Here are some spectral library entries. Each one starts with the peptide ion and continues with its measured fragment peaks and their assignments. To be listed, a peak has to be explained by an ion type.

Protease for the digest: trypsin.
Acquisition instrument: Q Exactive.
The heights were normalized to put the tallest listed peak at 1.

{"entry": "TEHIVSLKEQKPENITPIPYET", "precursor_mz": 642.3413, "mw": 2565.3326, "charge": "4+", "masses": [120.066, 136.076, 203.103, 213.087, 231.097, 249.105, 341.145, 350.145, 368.156, 390.166, 394.160, 453.244, 454.233, 481.240, 491.212, 509.224, 552.312, 580.309, 583.319, 649.018, 667.340, 762.418, 780.430], "heights": [0.46, 0.36, 0.17, 0.39, 0.74, 0.09, 0.22, 0.12, 1.00, 0.61, 0.07, 0.11, 0.10, 0.49, 0.16, 0.15, 0.07, 0.27, 0.08, 0.13, 0.12, 0.17, 0.11], "assignment": ["y1", "Imm-Y", "a2", "b2-H2O", "b2", "y2", "PEN internal", "b3-H2O", "b3", "PYE internal", "y3-H2O", "a4", "PENI internal", "b4", "y4-H2O", "y4", "a5", "b5", "b10(2+)", "b17(3+)", "b6", "b7-H2O", "b7"]}
P(correct): 0.99